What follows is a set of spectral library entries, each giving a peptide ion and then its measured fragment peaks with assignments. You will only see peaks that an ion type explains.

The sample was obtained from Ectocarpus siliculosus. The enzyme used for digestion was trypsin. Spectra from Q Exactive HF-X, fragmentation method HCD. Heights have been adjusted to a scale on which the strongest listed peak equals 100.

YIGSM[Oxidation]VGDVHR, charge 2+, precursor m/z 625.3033
110.07 4 Imm-H
136.08 60 Imm-Y
145.06 2 int(GS)
175.12 18 y1
235.08 2 int(SM[Oxidation])
237.14 2 int(VH)
249.16 100 a2
274.09 3 int(GSM[Oxidation]-H2O)
277.16 19 b2
292.10 7 int(GSM[Oxidation])
312.18 7 y2
334.18 5 b3
383.20 3 y7-CH4SO^2
391.17 2 int(GSM[Oxidation]V)
411.25 14 y3
415.21 5 y7^2
455.23 6 y9-CH4SO^2
458.72 5 y8^2
478.22 6 y9-H2O^2
487.23 15 y9^2
511.78 2 y10-CH4SO^2
526.28 3 y4
534.77 2 y10-H2O^2
543.77 7 y10^2
568.24 2 b5
583.30 31 y5
593.30 3 parent-CH4SO^2
616.30 2 parent-H2O^2
616.80 3 parent-NH3^2
682.36 21 y6
765.40 6 y7-CH4SO
829.40 7 y7
909.45 43 y9-CH4SO
916.43 5 y8
955.44 4 y9-H2O
973.45 48 y9
Confidence: 99%

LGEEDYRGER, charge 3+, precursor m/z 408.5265
86.10 100 Imm-L/I
88.04 7 Imm-D
102.06 9 Imm-E
112.09 8 Imm-R-NH3
136.08 21 Imm-Y
143.12 8 a2
158.09 7 y1-NH3
171.11 9 b2
175.12 42 y1
340.68 46 y5^2
361.18 14 y3
462.72 9 y7^2
527.23 13 y8^2
555.75 81 y9^2
Confidence: 99%

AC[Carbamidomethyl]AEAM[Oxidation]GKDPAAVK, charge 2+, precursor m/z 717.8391
129.10 28 y1-H2O
130.09 17 y1-NH3
147.11 48 y1
201.09 14 int(AE)
204.08 12 a2
232.08 44 b2
240.13 12 int(PAA)
246.18 26 y2
272.12 7 int(AEA)
303.11 23 b3
317.22 12 y3
339.21 8 int(PAAV)
361.12 7 int(C[Carbamidomethyl]AE)
432.16 17 b4
485.31 100 y5
559.74 7 b11^2
560.25 8 b11^2 M+1
570.31 10 y12-CH4SO^2
600.34 9 y6
602.31 17 y12^2
682.33 11 y13^2
685.84 60 parent-CH4SO^2
785.45 23 y8
886.38 20 b9-CH4SO
932.50 11 y9
939.53 11 y10-CH4SO
950.37 33 b9
1003.53 17 y10
1068.58 6 y11-CH4SO
1132.58 11 y11
1139.61 7 y12-CH4SO
1189.51 9 b12
1203.62 9 y12
Confidence: 99%

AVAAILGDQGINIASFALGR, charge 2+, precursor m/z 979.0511
143.12 10 a2
171.11 24 b2
175.12 19 y1
185.13 9 int(AI)
227.18 9 int(IL)
232.14 23 y2
242.15 59 b3
256.16 21 int(AAI)
285.19 14 a4
313.19 100 b4
345.22 13 y3
355.24 14 int(VAAI)
369.25 8 int(AAIL)
398.28 20 a5
416.26 12 y4
426.27 45 b5
539.35 9 b6
650.37 21 y6
721.40 31 y7
834.48 11 y8
948.53 36 y9
1061.59 10 y10
1118.63 43 y11
1246.69 24 y12
1361.71 23 y13
1418.74 98 y14
1531.83 58 y15
1644.88 9 y16
Confidence: 99%